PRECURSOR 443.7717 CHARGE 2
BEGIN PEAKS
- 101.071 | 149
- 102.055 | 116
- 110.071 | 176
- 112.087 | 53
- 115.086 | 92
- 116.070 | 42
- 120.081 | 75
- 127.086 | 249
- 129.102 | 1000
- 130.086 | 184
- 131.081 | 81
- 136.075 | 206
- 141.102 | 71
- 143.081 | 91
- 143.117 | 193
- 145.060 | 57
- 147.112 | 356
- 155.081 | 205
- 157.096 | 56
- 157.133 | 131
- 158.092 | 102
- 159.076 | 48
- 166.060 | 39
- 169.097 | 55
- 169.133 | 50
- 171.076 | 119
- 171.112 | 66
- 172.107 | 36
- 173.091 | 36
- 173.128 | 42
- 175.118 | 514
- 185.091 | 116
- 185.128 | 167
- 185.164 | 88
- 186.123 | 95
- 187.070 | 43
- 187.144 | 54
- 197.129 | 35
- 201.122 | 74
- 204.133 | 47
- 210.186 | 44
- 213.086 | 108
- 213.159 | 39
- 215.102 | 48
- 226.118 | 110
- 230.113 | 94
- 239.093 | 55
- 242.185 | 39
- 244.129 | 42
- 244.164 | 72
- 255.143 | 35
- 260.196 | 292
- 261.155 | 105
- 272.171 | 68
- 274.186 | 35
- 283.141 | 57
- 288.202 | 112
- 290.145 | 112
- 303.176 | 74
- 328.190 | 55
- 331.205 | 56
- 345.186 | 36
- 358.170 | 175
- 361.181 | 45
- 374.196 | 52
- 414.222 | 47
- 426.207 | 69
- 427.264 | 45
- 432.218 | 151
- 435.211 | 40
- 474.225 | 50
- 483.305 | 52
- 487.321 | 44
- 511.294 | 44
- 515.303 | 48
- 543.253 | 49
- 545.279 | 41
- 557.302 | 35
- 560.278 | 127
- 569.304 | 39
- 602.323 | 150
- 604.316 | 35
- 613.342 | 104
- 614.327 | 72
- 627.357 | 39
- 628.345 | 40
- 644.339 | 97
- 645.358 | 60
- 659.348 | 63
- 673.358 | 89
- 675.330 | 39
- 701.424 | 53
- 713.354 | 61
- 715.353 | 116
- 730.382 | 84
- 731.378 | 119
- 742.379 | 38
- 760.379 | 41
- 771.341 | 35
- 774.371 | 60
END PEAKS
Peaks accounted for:
129.102,y(1)-H2O
130.086,y(1)-NH3
147.112,y(1)
169.097,b(2)-NH3
186.123,b(2)
244.129,y(2)-NH3
244.164,y(4)++
261.155,y(2)
283.141,b(3)-H2O
487.321,y(4)
Hits:
1. GKN(deam)VLINK: 50%
2. none of these: 50%
Measured neutral mass: 885.529 Da

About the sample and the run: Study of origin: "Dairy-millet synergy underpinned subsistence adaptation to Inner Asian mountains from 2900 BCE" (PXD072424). The analysed material came from Homo sapiens. Palaeoproteomic analysis of archaeological human dental calculus from a long-used mountain cemetery, spanning about 3000 BCE to 1400 CE. It traces dairy consumption, including the milk species, over time alongside isotope evidence for millet consumption. Each run is calculus from one individual, with one individual injected twice. Recorded for this sample: material: dental calculus; extract: EDTA demineralization, FASP tryptic digest. Digestion enzyme: trypsin. Note that the instrument was Q Exactive HF.